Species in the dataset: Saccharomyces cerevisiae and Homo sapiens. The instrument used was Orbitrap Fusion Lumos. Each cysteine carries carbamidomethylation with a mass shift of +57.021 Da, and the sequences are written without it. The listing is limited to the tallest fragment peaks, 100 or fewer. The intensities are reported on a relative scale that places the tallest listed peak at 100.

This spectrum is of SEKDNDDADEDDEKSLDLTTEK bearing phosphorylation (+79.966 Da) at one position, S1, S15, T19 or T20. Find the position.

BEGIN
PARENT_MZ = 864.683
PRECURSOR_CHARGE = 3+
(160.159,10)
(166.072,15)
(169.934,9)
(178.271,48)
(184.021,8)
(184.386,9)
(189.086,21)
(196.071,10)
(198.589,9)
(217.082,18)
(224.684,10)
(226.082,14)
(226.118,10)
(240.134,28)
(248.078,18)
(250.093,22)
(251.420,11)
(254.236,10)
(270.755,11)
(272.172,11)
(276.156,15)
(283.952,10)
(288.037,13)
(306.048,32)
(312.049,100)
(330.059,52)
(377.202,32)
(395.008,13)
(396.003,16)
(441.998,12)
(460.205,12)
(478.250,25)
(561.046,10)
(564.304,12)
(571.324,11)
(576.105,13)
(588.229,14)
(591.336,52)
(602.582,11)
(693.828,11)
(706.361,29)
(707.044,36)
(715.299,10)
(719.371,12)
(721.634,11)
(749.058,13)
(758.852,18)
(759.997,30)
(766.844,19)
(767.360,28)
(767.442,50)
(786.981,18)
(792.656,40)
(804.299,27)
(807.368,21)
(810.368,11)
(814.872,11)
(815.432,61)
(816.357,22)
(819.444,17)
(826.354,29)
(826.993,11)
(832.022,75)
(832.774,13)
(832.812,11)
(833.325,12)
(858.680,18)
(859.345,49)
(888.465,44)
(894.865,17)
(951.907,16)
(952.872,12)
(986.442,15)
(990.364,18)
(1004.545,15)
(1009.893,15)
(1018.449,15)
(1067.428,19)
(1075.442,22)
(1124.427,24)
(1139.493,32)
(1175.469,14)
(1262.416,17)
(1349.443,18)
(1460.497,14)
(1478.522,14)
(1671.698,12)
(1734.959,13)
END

S15 fits y4 at 478.250, y5 at 591.336 and y6 at 706.361; the alternative, T19, fails to. What is seen for y3 at 377.202, y5 at 591.336 and y6 at 706.361 fits S15 and does not fit T20. Judged by b7 at 804.299, y14++ at 859.345 and y19++ at 1124.427, the fit is to S15 and not to S1. The modification resides on S15; written in full, SEKDNDDADEDDEKS[+79.9663]LDLTTEK.

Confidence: very high, 99%
Annotation:
189.086,a2
217.082,b2
276.156,y2
377.202,y3
460.205,b4
478.250,y4
591.336,y5
706.361,y6
792.656,y20+++
804.299,b7
810.368,y14-H3PO4++
819.444,y7
832.022,p-H3PO4+++
858.680,p-H2O+++
859.345,y14++
888.465,y8-H3PO4
894.865,y15++
986.442,y8
990.364,b9
1009.893,y17++
1075.442,y19-H3PO4++
1124.427,y19++
1139.493,y20-H3PO4++
1349.443,b12
1460.497,b13-H2O
1478.522,b13